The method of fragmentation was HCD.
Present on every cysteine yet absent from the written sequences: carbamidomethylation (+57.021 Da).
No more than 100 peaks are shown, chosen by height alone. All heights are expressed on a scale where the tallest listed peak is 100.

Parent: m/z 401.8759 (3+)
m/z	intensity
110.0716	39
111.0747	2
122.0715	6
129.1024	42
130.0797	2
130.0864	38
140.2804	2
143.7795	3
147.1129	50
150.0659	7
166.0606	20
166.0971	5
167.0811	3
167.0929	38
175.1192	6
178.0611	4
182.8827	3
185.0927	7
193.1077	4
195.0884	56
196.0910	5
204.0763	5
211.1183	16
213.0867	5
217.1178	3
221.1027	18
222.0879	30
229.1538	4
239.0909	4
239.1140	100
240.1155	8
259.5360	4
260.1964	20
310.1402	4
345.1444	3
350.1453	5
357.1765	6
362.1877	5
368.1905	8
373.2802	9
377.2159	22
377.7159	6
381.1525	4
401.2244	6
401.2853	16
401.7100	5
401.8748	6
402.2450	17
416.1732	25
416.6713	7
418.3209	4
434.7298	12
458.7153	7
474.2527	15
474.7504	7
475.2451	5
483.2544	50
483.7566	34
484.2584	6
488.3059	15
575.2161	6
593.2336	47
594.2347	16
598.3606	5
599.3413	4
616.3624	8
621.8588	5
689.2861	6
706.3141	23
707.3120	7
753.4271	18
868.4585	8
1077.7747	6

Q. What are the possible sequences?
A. THPDHQDILK
Est. probability: 99%
Other contenders: none

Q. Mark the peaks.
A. 110.0716 is Imm-H, 111.0747 is Imm-H isotope, 129.1024 is y1-18, 130.0864 is y1-17, 147.1129 is y1, 185.0927 is PD-28 internal, 211.1183 is a2, 213.0867 is PD internal, 221.1027 is b2-18, 239.1140 is b2, 240.1155 is b2 isotope, 260.1964 is y2, 350.1453 is b6-17(2+), 357.1765 is QDI internal, 368.1905 is y9(3+), 373.2802 is y3, 377.2159 is y6(2+), 377.7159 is y6(2+) isotope, 381.1525 is DHQ internal, 401.8748 is precursor(3+), 416.1732 is b7(2+), 416.6713 is b7(2+) isotope, 434.7298 is y7(2+), 474.2527 is y8-18(2+), 474.7504 is y8-18(2+) isotope, 483.2544 is y8(2+), 483.7566 is y8(2+) isotope, 484.2584 is y8(2+) 2nd isotope, 488.3059 is y4, 593.2336 is PDHQD internal, 594.2347 is PDHQD internal isotope, 598.3606 is y5-18, 599.3413 is y5-17, 616.3624 is y5, 706.3141 is PDHQDI internal, 707.3120 is PDHQDI internal isotope, 753.4271 is y6, 868.4585 is y7